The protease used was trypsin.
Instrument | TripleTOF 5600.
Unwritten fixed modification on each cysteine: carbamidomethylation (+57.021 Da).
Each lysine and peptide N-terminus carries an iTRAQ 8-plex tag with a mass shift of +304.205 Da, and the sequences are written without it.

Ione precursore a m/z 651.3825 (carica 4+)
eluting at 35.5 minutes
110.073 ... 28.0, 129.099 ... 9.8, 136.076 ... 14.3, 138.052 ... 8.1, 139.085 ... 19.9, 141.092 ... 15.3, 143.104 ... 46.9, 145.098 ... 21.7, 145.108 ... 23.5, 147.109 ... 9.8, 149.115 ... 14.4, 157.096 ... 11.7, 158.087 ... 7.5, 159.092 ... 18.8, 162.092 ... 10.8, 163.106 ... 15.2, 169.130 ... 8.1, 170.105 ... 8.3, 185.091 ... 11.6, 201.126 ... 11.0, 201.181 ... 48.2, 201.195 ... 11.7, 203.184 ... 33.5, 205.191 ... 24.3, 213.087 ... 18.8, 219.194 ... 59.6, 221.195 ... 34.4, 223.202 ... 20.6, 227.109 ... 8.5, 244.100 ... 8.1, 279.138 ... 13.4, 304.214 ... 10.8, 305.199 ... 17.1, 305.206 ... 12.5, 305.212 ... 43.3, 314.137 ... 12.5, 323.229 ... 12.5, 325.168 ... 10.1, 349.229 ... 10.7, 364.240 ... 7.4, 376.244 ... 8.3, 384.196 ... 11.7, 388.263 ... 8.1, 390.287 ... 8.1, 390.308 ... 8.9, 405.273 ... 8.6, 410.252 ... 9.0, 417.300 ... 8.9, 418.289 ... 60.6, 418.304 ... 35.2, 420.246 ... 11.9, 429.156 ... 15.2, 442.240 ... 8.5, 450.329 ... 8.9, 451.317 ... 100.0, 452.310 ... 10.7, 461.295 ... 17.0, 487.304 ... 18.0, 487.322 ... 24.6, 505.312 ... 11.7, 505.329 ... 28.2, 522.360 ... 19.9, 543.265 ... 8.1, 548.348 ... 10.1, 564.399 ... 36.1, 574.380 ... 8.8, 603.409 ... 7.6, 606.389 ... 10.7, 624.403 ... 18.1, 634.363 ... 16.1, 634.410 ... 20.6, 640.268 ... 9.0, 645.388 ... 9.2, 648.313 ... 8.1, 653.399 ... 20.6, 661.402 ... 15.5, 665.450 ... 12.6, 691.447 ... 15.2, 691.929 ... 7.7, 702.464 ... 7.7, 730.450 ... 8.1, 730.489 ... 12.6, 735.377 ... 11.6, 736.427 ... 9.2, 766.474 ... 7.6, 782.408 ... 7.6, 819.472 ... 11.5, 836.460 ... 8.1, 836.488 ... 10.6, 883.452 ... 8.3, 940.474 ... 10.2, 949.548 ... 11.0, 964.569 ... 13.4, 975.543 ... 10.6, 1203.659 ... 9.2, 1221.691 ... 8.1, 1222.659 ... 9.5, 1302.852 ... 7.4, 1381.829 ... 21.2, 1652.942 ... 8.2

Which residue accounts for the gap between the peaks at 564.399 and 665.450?
Gap: 101.051 | Match: threonine (T) | Residue mass: 101.048

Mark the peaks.
cleaved tag = 305.212, internal PDT = 314.137, a1 = 390.308, b1 = 418.289, y1 = 451.317, b2-H2O = 487.322, b2 = 505.329, y2 = 564.399, a3 = 624.403, internal KPD = 645.388, y3 = 665.450, b7^2 = 691.447, b5 = 836.488, b6 = 949.548, y8-H2O = 1203.659

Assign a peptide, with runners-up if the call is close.
LSFPSIKPDTDQTLK [very strong]

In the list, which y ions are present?
y1, y2 and y3.

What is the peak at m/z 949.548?
The peak at m/z 949.548 belongs to b6, i.e. the first 6 residues (LSFPSI), charge 1+.

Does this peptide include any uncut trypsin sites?
Count: 0.